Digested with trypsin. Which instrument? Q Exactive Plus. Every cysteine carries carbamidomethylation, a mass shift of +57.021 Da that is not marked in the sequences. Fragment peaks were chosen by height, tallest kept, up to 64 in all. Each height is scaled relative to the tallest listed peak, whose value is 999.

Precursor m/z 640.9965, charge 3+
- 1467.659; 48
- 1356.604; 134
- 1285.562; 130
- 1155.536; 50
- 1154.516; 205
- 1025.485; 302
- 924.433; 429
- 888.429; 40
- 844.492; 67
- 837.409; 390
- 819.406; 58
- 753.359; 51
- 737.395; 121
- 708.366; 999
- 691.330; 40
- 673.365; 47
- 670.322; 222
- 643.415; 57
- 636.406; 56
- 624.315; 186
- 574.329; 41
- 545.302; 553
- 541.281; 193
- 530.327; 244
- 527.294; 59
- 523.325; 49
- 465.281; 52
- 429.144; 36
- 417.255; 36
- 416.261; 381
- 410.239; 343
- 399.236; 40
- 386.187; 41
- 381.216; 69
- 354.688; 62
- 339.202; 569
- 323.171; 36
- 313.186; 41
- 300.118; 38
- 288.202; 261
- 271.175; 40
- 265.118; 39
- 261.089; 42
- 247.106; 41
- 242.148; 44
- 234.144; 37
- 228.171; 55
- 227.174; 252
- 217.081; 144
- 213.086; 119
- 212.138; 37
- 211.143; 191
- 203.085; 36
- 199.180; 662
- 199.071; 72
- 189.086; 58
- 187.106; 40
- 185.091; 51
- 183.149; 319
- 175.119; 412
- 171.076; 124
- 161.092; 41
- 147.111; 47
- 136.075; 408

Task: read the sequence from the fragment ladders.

The precursor at m/z 640.9965 with charge 3+ has a neutral mass of 1919.968 Da.

y fragments, read from the C-terminus, starting with one water and one proton (19.018):
y1 175.119: +156.101 = R
y2 288.202: +113.083 = L/I
y3 416.261: +128.059 = Q
y4 545.302: +129.041 = E
y5 708.366: +163.064 = Y
y6 837.409: +129.043 = E
y7 924.433: +87.024 = S
y8 1025.485: +101.052 = T
y9 1154.516: +129.031 = E
y10 1285.562: +131.046 = M
y11 1356.604: +71.042 = A
Subtract the last y ion from the whole peptide (MH+): 564.37 = an unread stretch

b series (read from the N-terminus; start 1.007, a proton):
b2 227.174: +226.167 = maybe L/I + L/I
b 636.406: +409.232 = an unread stretch

The complement of y 1356.604 lies 338.20 from b 227.174: an unread stretch

What the steps support is [226.167 Da][338.20 Da]AMETSEYEQLR; they leave the rest open. Mass does not tell L from I, so L stands for either.

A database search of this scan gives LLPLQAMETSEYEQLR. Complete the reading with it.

LL accounts for the 226.167 gap (calc. 226.168).
PLQ accounts for the 338.20 gap (calc. 338.195).
Peptide mass: 1919.966 Da (calculated).

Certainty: 99%
Assigned peaks: y1 +R 175.119, y2 +L 288.202, y3 +Q 416.261, y4 +E 545.302, y5 +Y 708.366, y5^2+ 354.688, y6 +E 837.409, y7 +S 924.433, y8 +T 1025.485, y9 +E 1154.516, y10 +M 1285.562, y11 +A 1356.604, b2 +LL 227.174, b6 636.406, y2-17 271.175, y3-17 399.236, y4-18 527.294, y5-17 691.330, y6-18 819.406, a2 199.180, internal-TS-28 161.092, internal-TS-18 171.076, internal-LP-28 183.149, internal-TS 189.086, internal-SE-18 199.071, internal-AM 203.085, internal-LP 211.143, internal-SE 217.081, internal-LQ 242.148, internal-ME 261.089, internal-LQA 313.186, internal-PLQ 339.202, internal-PLQA 410.239, internal-PLQAM 541.281, internal-PLQAME 670.322, immonium Y 136.075